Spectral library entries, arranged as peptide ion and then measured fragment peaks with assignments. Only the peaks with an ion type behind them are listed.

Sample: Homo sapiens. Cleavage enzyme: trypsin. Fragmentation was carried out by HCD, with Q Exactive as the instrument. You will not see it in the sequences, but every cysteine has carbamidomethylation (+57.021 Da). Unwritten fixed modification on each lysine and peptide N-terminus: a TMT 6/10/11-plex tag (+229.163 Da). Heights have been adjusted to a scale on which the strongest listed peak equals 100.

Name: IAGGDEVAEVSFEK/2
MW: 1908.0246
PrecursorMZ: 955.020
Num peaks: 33
230.170 100 cleaved tag
301.113 1 internal AGGD
315.259 28 a(1)
343.254 34 b(1)
359.119 2 internal GGDE
376.275 35 y(1)
386.296 2 a(2)
414.291 17 b(2)
471.312 7 b(3)
505.318 13 y(2)
528.335 4 b(4)
643.362 30 b(5)
652.386 14 y(3)
739.418 23 y(4)
744.407 6 a(6)
772.402 26 b(6)
838.488 14 y(5)
843.478 4 a(7)
871.474 16 b(7)
942.511 14 b(8)
946.011 4 precursor-H2O^2
967.528 5 y(6)
1038.568 13 y(7)
1043.554 5 a(9)
1071.551 19 b(9)
1137.636 2 y(8)
1170.621 11 b(10)
1257.651 5 b(11)
1266.675 9 y(9)
1438.731 2 y(11)
1495.746 6 y(12)
1533.768 5 b(13)
1566.797 9 y(13)
Posterior probability: 99%

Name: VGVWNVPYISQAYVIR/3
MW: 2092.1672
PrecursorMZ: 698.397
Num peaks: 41
136.076 14 imm Y
158.092 3 y(1)-NH3
159.092 19 imm W
175.119 23 y(1)
200.103 1 internal QA
216.097 5 internal SQ
230.170 41 cleaved tag
233.128 39 internal PY-CO
261.123 29 internal PY
269.124 1 internal SQA-H2O
271.176 6 y(2)-NH3
287.135 8 internal SQA
288.202 5 y(2)
301.130 7 internal WN
301.243 7 a(1)
329.239 11 b(1)
334.176 4 internal AYV
358.264 1 a(2)
374.207 5 internal PYI
386.260 21 b(2)
387.271 7 y(3)
450.198 4 internal SQAY
457.334 21 a(3)
485.328 64 b(3)
550.336 9 y(4)
621.371 14 y(5)
643.412 10 a(4)
660.337 4 internal PYISQA
671.408 34 b(4)
732.401 1 y(6)-NH3
749.431 10 y(6)
757.456 15 a(5)
785.450 100 b(5)
836.462 40 y(7)
856.524 9 a(6)
884.520 21 b(6)
949.546 26 y(8)
1112.611 18 y(9)
1144.627 2 b(8)
1209.662 67 y(10)
1308.727 2 y(11)
Posterior probability: 99%

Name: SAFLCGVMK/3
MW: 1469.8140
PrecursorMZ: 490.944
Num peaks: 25
120.081 10 imm F
133.043 12 imm C(cam)
190.064 2 internal CG-CO
218.059 5 internal CG
230.170 26 cleaved tag
289.207 3 a(1)
317.128 4 internal CGV
317.202 13 b(1)
359.249 1 y(1)-NH3
360.244 11 a(2)
370.228 2 b(2)-H2O
376.275 47 y(1)
388.239 51 b(2)
507.315 93 y(2)
517.299 1 b(3)-H2O
535.308 100 b(3)
606.384 5 y(3)
620.397 7 a(4)
648.391 23 b(4)
663.406 18 y(4)
780.428 6 a(5)
808.423 11 b(5)
823.435 2 y(5)
837.448 2 a(6)
865.443 15 b(6)
Posterior probability: 99%

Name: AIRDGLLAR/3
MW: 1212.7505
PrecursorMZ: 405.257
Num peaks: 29
158.092 23 y(1)-NH3
175.119 65 y(1)
229.129 13 y(2)-NH3
230.170 100 cleaved tag
246.156 17 y(2)
273.212 7 a(1)
284.196 5 internal GLL
285.700 5 b(3)^2
286.140 3 internal DGL
301.208 28 b(1)
313.688 5 y(6)-H2O^2
334.701 2 b(4)-NH3^2
342.215 2 y(3)-NH3
343.213 14 b(4)^2
359.240 23 y(3)
371.724 14 b(5)^2
386.297 10 a(2)
392.227 2 y(7)-NH3^2
414.292 17 b(2)
428.266 17 b(6)^2
457.283 3 y(8)^2
484.808 11 b(7)^2
553.365 6 b(3)-NH3
644.374 14 y(6)
668.391 9 b(4)-NH3
725.414 16 b(5)-NH3
783.446 3 y(7)-NH3
838.501 2 b(6)-NH3
855.529 3 b(6)
Posterior probability: 99%

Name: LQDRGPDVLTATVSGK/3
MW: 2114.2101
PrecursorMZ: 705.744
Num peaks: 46
173.092 4 internal TA
173.128 5 internal TV-CO
201.123 2 internal TV
213.087 7 internal PD
230.170 47 cleaved tag
270.108 4 internal GPD
315.259 5 a(1)
343.254 9 b(1)
371.724 9 b(4)^2
376.275 16 y(1)
391.722 2 b(5)-NH3^2
426.209 5 internal DRGP
433.297 24 y(2)
471.314 8 b(2)
497.761 2 b(7)-NH3^2
506.274 100 b(7)^2
520.329 64 y(3)
547.295 5 b(8)-NH3^2
555.810 13 b(8)^2
586.339 26 b(3)
612.351 14 b(9)^2
619.397 26 y(4)
653.869 16 b(10)-H2O^2
662.874 14 b(10)^2
689.393 4 b(11)-H2O^2
698.394 12 b(11)^2
699.741 5 precursor-H2O^3
720.445 20 y(5)
725.414 4 b(4)-NH3
739.909 14 b(12)-H2O^2
742.438 3 b(4)
748.917 8 b(12)^2
765.446 11 y(13)^2
782.441 9 b(5)-NH3
789.448 4 b(13)-H2O^2
791.485 16 y(6)
798.451 2 b(13)^2
892.534 13 y(7)
994.515 16 b(7)-NH3
1005.615 2 y(8)
1011.542 10 b(7)
1093.583 6 b(8)-NH3
1104.682 14 y(9)
1110.610 2 b(8)
1111.612 2 b(8) 13C
1496.828 2 b(12)
Posterior probability: 99%

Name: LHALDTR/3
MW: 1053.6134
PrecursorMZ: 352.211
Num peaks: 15
158.092 11 y(1)-NH3
175.119 18 y(1)
230.170 56 cleaved tag
240.660 36 b(2)^2
259.140 7 y(2)-NH3
276.166 100 y(2)
276.178 3 b(3)^2
315.259 35 a(1)
343.254 75 b(1)
391.193 17 y(3)
452.318 12 a(2)
480.313 31 b(2)
504.278 10 y(4)
551.351 5 b(3)
575.315 8 y(5)
Posterior probability: 99%